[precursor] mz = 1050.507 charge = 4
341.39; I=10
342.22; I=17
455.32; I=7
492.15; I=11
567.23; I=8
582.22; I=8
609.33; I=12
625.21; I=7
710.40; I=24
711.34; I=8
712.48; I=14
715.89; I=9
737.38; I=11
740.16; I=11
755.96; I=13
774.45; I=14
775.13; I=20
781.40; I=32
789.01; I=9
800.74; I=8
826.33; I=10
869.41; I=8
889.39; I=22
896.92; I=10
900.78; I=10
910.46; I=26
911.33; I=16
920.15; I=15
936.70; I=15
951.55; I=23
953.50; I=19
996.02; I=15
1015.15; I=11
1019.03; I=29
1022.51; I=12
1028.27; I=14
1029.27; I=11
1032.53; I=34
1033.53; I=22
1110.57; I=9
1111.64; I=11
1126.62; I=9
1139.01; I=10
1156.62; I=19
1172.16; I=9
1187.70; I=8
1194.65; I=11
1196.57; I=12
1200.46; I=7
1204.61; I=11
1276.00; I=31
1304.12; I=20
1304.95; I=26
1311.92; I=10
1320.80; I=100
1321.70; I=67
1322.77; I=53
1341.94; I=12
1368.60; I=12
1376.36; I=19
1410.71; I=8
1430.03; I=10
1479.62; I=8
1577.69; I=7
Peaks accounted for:
- 342.22: b3-NH3
- 455.32: b4-H2O
- 710.40: y5
- 711.34: y5 isotope
- 774.45: y13 2+
- 781.40: y6
- 910.46: y7
- 911.33: y7 isotope
- 953.50: y16 2+ or y25 3+
- 1110.57: y9
- 1196.57: b33 3+
- 1200.46: y32 3+
- 1304.12: y23 2+
- 1320.80: y11
- 1321.70: y11 isotope
- 1376.36: b25 2+
- 1430.03: y25 2+
Shortlist:
- NPFNKPNIETGENHN(+0.98)GQSISNENDVKPISIEAPQFYR, weak
- NPFNKPNIETGENHNGQSISN(+0.98)ENDVKPISIEAPQFYR, very weak
- NPFNKPNIETGENHNGQSISNEN(+0.98)DVKPISIEAPQFYR, very weak
- NPFNKPNIETGENHNGQ(+0.98)SISNENDVKPISIEAPQFYR, very weak
The site of the modification is ambiguous.
Measured neutral mass: 4197.999 Da

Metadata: The sample was taken from Saccharomyces cerevisiae. Recorded for this sample: material: Snf2-GFP affinity purification; extract: GFP nanobody pull-down, in-gel trypsin digest. Digestion enzyme: trypsin. Instrument of acquisition: Orbitrap Fusion. The fragment scans are low resolution (about ±0.5 m/z).